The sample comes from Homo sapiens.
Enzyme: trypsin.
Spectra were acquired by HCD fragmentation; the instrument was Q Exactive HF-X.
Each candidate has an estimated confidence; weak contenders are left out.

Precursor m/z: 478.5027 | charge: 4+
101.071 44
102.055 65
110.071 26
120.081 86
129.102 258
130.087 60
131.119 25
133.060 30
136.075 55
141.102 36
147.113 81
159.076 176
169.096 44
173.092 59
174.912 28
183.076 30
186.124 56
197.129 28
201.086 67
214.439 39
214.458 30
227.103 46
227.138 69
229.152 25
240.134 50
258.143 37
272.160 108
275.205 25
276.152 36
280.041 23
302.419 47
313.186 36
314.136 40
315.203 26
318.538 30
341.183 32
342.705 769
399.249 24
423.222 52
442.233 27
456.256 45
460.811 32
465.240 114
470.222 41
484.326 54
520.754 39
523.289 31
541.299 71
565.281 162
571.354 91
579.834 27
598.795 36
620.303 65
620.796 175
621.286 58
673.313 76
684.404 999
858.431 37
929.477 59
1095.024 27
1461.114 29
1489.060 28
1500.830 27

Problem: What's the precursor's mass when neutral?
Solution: Taking the proton mass 1.00728 off the m/z and then multiplying by 4 gives 1909.982 Da.

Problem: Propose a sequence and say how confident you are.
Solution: {"VKSPELQAEAK[Carbamidomethyl]SYFEK": 0.90}

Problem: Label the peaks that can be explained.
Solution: 147.11 y1 | 276.15 y2 | 423.22 y3 | 673.31 y5 | 858.43 y6 | 929.48 y7 | 465.24 y7 2+ | 565.28 y9 2+ | 315.20 b3 | 541.30 b5 | 129.10 y1-H2O | 130.09 y1-NH3 | 258.14 y2-H2O | 520.75 y8-H2O 2+ | 620.30 y10-H2O 2+ | 620.80 y10-NH3 2+ | 523.29 b5-H2O | 313.19 int(KSP) | 314.14 int(SPE) | 442.23 int(KSPE) | 101.07 immonium Q | 102.06 immonium E | 120.08 immonium F | 136.08 immonium Y